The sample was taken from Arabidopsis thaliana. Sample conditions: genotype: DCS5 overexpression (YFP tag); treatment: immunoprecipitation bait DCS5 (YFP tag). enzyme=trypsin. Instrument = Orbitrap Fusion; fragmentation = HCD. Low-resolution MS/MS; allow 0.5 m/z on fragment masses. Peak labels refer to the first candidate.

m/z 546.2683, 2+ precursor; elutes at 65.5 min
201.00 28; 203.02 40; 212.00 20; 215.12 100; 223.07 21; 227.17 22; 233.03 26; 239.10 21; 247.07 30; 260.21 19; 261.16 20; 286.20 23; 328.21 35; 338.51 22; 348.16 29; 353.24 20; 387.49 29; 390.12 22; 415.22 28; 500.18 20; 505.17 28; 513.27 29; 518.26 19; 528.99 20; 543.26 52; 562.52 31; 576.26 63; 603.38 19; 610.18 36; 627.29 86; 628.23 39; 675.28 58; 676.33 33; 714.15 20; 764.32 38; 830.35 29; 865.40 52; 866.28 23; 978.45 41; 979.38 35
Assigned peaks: y2 203.02; a2 233.03; b2 261.16; b3 390.12; b4 505.17; b5 576.26; b6 675.28; b6 isotope 676.33
Leading candidate: M[+15.9949]IEDAVVDAL 70%
Measured neutral mass: 1090.522 Da